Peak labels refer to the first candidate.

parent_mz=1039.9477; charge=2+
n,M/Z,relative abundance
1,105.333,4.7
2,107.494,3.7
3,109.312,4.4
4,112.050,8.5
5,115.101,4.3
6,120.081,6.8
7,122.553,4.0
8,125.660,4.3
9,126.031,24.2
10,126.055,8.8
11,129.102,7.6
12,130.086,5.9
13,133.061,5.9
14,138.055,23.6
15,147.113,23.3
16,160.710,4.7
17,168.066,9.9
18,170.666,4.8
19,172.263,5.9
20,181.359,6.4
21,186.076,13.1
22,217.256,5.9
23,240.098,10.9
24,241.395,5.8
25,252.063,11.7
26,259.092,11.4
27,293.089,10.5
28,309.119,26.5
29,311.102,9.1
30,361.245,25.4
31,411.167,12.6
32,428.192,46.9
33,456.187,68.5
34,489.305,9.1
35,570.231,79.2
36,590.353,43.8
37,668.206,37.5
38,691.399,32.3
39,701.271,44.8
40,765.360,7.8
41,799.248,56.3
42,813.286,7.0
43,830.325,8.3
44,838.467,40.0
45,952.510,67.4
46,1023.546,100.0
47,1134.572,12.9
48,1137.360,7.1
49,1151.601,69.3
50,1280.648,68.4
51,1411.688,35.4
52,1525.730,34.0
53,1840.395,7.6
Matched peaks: y1 (147.113) | y3 (361.245) | y4 (489.305) | y5 (590.353) | y6 (691.399) | y7 (838.467) | y8 (952.510) | y9 (1023.546) | y10 (1151.601) | y11 (1280.648) | y12 (1411.688) | y13 (1525.730) | b2 (240.098) | b5 (668.206) | b6 (799.248) | y1-H2O (129.102) | y1-NH3 (130.086) | y10-NH3 (1134.572) | b3-H3PO4 (309.119) | b4-H3PO4 (456.187) | b5-H3PO4 (570.231) | b6-H3PO4 (701.271) | immonium F (120.081)
Best candidate: [-17.0265]-QQS[+79.9663]FNMEQANFTTQTLK, probability 0.99
Modifications: cyclisation to pyroglutamate on the N-terminus and phosphorylation on S3 | Elemental formula: C86H132N23O33PS | Calculated monoisotopic mass: 2077.8816 Da | Mass error: -0.4 ppm | Matched intensity: 76% | Cleavages seen: 13 of 16 | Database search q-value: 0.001 | Species: Exaiptasia diaphana | Precursor neutral mass: 2077.881 Da | Order not shown by the fragments: Q1-Q2, S3-F4, T15-L16

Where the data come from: In terms of species, the sample is from Exaiptasia diaphana. Recorded for this sample: material: whole anemones; extract: TiO2 phosphopeptide enrichment after high pH fractionation. Enzymatic digestion was performed using trypsin. Charge deconvolution was applied to those fragments whose charge was readable.